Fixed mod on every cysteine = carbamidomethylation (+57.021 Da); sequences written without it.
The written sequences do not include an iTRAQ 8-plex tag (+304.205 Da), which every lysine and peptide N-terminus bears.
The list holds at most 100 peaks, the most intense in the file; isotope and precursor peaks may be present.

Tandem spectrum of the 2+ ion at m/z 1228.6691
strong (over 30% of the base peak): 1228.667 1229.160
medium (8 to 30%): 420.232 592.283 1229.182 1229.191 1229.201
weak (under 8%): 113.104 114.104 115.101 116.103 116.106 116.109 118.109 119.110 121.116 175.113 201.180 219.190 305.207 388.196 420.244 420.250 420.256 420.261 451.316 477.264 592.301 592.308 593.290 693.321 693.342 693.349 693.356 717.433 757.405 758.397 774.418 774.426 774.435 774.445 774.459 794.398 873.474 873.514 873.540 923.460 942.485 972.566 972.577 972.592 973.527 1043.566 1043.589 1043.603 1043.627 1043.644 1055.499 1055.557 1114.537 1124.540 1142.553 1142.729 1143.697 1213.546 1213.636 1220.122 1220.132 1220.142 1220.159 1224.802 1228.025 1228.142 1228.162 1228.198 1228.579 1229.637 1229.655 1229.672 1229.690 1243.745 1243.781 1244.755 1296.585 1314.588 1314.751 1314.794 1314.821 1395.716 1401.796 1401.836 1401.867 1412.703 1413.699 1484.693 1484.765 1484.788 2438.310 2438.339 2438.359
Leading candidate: DGDTTFNSATVAVVGPNFLAR - 99%
Modified residues: only the fixed ones
Elemental formula: C101[13C]7H170N29[15N]O35
Calculated monoisotopic mass: 2455.2650 Da
Explained intensity: 17%
Cleavages seen: 13 of 20
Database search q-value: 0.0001
Organism: Arachis hypogaea
Observed mass: 2455.324 Da
Order not fixed by the main ion series: F6-N7, G15-R21
What each peak is: 592.283 (b_3) | 873.514 (y_8) | 420.244 (b_1) | 121.116 (tag reporter) | 1055.499 (b_7) | 774.426 (y_7) | 794.398 (b_5) | 119.110 (tag reporter) | 1314.751 (y_13) | 113.104 (tag reporter) | 1142.553 (b_8) | 1401.796 (y_14) | 1043.603 (y_10) | 1413.699 (b_11) | 114.104 (tag reporter) | 1213.546 (b_9) | 693.342 (b_4) | 1484.693 (b_12) | 116.106 (tag reporter) | 757.405 (y_7-NH3) | 1220.122 (parent-NH3++) | 477.264 (b_2) | 972.566 (y_9) | 1296.585 (b_10-H2O) | 118.109 (tag reporter) | 1314.588 (b_10) | 1124.540 (b_8-H2O) | 1114.537 (a_8) | 116.109 (tag reporter) | 873.474 (y_17-H2O++) | 116.103 (tag reporter) | 593.290 (b_3 isotope) | 1243.745 (y_12) | 923.460 (b_6-H2O)

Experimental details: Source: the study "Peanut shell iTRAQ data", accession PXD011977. The sample analysed here came from Arachis hypogaea. Proteolytic enzyme: trypsin. Acquisition was done on TripleTOF 5600.